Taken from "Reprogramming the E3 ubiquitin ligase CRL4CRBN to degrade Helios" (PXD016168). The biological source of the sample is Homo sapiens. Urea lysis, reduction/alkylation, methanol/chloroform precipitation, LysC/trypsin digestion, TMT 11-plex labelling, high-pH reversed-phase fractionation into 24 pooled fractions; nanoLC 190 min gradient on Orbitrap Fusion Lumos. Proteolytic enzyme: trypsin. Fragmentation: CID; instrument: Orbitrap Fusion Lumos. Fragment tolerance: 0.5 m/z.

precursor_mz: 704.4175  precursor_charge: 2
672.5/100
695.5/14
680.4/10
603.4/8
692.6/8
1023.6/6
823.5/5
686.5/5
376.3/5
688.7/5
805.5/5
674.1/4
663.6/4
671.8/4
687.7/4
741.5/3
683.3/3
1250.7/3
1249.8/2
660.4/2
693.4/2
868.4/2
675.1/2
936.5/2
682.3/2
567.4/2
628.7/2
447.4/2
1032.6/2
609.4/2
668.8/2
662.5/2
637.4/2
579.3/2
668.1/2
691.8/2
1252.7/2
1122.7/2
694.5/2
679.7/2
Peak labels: y1 +K(tmt) (376.3) | y3 +LN (603.4) | b5 (805.5) | b7 +LN (1032.6) | b4-18 (672.5) | precursor-18(2+) (695.5)
Likeliest peptide: (tmt)-SM(ox)LLDLNK(tmt)
Estimated probability: 40%